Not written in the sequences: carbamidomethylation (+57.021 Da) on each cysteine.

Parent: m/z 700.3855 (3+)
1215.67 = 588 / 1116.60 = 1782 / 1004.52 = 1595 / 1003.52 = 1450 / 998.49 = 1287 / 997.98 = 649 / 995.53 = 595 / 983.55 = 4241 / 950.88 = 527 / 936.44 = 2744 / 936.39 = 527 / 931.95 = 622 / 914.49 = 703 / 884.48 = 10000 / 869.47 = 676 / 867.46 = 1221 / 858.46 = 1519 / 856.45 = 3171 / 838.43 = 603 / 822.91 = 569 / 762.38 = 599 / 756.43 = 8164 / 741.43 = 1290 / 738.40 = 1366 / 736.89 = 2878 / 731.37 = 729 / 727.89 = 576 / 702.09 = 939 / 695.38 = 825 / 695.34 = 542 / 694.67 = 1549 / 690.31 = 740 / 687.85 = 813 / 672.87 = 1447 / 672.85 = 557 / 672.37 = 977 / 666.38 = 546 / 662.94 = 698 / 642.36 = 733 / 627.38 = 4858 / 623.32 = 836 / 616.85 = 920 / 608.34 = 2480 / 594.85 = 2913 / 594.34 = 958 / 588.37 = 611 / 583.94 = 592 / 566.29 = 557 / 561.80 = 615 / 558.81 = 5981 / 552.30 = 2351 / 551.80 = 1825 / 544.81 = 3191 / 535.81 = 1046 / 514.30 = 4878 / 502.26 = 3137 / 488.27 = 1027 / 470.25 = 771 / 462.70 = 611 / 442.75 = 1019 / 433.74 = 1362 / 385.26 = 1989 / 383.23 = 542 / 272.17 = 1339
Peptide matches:
  IRKEDVDFIVQELELPR (0.99)
PTMs: none | Precursor mass error: -3.6 ppm | Matched intensity: 65% | Bond coverage: 11 of 16 | Order not shown by the fragments: I1-D5, P16-R17
Peak annotations: 884.48 [y7], 756.43 [y6], 558.81 [b9^2], 514.30 [y4], 627.38 [y5], 983.55 [y8], 856.45 [b7], 502.26 [b8^2], 736.89 [b12^2], 608.34 [b10^2], 385.26 [y3], 1116.60 [b9], 1004.52 [b8 M+1], 1003.52 [b8], 672.87 [b11^2 M+1], 738.40 [y6-18], 433.74 [y7-18^2], 272.17 [y2], 741.43 [b6], 867.46 [y7-17], 442.75 [y7^2], 672.37 [b11^2], 642.36 [b5], 914.49 [b15^2], 838.43 [b7-18], 1215.67 [b10], 727.89 [b12-18^2]

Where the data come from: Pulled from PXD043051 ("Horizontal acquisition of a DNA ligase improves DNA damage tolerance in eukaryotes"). Derived from Adineta vaga. Sample conditions: material: whole animal soluble protein extract. The proteins were cleaved with trypsin. Source instrument: timsTOF Pro.